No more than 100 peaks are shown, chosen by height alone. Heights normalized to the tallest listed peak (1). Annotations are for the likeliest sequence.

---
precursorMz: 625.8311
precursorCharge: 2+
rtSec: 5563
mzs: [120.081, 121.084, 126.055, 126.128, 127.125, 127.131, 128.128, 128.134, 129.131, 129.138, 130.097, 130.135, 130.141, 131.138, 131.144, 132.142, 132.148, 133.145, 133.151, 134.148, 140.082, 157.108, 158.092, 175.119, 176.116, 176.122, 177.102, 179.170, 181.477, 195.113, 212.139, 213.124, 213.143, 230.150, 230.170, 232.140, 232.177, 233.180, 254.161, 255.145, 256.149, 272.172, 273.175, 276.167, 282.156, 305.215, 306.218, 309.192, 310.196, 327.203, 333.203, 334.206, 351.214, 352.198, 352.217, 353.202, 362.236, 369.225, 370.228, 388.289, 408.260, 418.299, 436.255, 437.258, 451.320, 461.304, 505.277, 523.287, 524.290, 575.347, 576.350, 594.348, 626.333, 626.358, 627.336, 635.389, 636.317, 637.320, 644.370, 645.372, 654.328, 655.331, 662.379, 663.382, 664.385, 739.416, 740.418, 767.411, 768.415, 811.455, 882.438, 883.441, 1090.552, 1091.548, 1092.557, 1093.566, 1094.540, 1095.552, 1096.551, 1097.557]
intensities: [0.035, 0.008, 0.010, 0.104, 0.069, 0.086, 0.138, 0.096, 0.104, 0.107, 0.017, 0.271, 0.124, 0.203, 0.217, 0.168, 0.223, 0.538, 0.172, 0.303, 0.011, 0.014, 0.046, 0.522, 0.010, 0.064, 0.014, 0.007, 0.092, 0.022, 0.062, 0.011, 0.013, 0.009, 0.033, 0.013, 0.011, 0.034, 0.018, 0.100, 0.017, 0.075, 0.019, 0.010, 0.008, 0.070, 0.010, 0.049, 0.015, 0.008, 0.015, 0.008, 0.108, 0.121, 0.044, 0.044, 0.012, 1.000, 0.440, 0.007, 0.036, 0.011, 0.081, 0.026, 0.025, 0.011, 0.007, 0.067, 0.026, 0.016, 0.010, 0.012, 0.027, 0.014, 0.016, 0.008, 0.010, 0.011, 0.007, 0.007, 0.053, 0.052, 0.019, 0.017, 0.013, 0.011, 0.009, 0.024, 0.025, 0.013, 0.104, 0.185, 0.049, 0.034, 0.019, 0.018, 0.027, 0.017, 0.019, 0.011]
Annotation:
126.128	tag reporter
127.125	tag reporter
127.131	tag reporter
128.128	tag reporter
128.134	tag reporter
129.131	tag reporter
129.138	tag reporter
130.135	tag reporter
130.141	tag reporter
131.138	tag reporter
131.144	tag reporter
132.142	tag reporter
132.148	tag reporter
133.145	tag reporter
133.151	tag reporter
134.148	tag reporter
157.108	y1-H2O
158.092	y1-NH3
175.119	y1
176.122	y1 13C
195.113	PP internal
254.161	y2-H2O
255.145	y2-NH3
256.149	y2-NH3 13C
272.172	y2
273.175	y2 13C
305.215	whole tag
306.218	whole tag 13C
351.214	y3-H2O
352.198	y3-NH3
352.217	y3-H2O 13C
353.202	y3-NH3 13C
369.225	y3
370.228	y3 13C
408.260	a1
436.255	b1
437.258	b1 13C
505.277	b2-H2O
523.287	b2
524.290	b2 13C
636.317	b3-H2O
654.328	b3
739.416	a4
740.418	a4 13C
767.411	b4
882.438	b5
Candidate: [+304.2071]-MSMIDPPR 0.99
Modified residues: a TMTpro tag on the N-terminus | Monoisotopic mass: 1249.6484 Da | Matched intensity: 83% | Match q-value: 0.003 | Neutral mass: 1249.648 Da

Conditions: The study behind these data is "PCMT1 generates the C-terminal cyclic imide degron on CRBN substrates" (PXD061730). Organisms in this study: Homo sapiens and Mus musculus. Protease used: trypsin. Setup: Orbitrap Eclipse, HCD.